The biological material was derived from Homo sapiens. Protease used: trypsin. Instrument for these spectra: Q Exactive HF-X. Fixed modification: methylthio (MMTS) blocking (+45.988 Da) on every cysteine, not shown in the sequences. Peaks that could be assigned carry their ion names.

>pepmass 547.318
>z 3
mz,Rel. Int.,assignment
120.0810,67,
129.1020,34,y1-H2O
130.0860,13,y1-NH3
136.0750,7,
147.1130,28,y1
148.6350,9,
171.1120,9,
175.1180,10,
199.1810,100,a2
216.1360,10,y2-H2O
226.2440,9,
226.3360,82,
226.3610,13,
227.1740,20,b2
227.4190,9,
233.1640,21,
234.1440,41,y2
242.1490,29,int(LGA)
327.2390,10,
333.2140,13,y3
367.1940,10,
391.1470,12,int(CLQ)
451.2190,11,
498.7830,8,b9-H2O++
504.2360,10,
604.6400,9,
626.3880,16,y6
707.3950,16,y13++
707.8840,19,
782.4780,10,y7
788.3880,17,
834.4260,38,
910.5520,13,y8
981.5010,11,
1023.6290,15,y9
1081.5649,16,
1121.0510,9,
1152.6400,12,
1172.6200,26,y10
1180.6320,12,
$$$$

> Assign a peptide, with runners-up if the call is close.
1. LLGALCLQRPPVVSK 99%

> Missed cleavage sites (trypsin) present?
No.

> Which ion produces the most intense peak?
The peak at m/z 199.1810 is assigned to a2, which represents the first 2 residues (LL), charge 1+, minus CO.